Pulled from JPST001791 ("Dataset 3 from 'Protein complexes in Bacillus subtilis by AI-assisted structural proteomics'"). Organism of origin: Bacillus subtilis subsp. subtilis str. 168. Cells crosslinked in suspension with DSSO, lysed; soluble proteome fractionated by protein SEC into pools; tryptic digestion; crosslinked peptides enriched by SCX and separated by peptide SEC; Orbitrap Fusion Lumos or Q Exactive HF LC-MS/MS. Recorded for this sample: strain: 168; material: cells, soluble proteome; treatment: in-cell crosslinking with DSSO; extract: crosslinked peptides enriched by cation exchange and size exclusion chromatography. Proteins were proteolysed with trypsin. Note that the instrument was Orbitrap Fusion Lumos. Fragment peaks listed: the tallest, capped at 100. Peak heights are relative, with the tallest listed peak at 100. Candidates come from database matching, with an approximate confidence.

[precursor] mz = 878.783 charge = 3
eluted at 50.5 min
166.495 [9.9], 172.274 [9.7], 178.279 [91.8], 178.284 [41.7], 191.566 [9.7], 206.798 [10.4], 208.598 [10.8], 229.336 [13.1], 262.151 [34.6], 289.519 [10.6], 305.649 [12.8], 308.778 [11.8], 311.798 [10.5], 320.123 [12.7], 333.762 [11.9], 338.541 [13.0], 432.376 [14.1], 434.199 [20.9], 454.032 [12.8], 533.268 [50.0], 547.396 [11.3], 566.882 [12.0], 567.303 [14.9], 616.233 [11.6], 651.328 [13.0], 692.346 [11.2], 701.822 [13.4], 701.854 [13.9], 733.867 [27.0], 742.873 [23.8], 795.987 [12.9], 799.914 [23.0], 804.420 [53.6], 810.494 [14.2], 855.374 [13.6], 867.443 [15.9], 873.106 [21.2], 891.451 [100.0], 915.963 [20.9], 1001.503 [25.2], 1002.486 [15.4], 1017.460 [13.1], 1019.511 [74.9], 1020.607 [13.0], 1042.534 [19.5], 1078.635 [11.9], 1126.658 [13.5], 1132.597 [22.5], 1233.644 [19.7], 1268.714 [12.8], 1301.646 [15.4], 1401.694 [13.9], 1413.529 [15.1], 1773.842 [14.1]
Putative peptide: SSYQPITHTVSVTTIQSGTIVGDSR [90%]
PTMs: none | Elemental formula: C112H184N32O41 | Bonds covered: 8 of 24 | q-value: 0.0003 | Order taken from the database: S1-T13, G18-I20, G22-D23, S24-R25
Identified fragments:
y2	262.151
y4	434.199
y5	533.268
y8	804.420
y9	891.451
y10	1019.511
y11	1132.597
y12	1233.644
b13	1401.694
b17++	915.963
y4-H2O++	208.598
y10-H2O	1001.503
y10-NH3	1002.486
b3-H2O	320.123
b13-H2O++	692.346
b14-H2O++	742.873
b20-H2O++	1042.534
parent-NH3+++	873.106